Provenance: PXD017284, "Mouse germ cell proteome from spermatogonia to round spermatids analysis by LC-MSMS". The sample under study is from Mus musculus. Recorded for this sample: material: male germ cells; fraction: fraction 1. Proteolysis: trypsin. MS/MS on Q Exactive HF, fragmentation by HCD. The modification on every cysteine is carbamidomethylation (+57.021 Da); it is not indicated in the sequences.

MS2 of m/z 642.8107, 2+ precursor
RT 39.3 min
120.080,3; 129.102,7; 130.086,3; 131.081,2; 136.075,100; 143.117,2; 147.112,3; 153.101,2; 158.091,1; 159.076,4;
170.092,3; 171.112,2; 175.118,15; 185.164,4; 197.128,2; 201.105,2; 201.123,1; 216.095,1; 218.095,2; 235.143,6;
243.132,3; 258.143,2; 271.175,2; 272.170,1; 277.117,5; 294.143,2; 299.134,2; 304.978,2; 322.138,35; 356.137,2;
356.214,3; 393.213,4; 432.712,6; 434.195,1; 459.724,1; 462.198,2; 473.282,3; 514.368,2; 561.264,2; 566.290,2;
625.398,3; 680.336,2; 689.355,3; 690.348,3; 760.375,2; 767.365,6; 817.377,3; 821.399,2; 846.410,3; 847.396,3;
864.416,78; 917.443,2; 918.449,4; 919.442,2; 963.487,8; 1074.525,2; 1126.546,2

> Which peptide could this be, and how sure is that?
TGYVPSNYVER
Assignment confidence: very strong
Other candidates: none

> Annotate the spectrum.
a2 at 131.081, imm Y at 136.075, y1-17 at 158.091, b2 at 159.076, y1 at 175.118, int(VP) at 197.128, a3 at 294.143, int(PSN) at 299.134, b3 at 322.138, y7(2+) at 432.712, int(PSNY) at 462.198, int(PSNYV) at 561.264, y4 at 566.290, y5 at 680.336, y6 at 767.365, y7-18 at 846.410, y7-17 at 847.396, y7 at 864.416, y8 at 963.487, y9 at 1126.546

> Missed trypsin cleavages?
None.

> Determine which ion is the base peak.
Peak m/z 136.075 -> imm Y: the immonium ion of tyrosine.

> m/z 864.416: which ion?
You are looking at y7 at m/z 864.416, which corresponds to the last 7 residues (PSNYVER), charge 1+.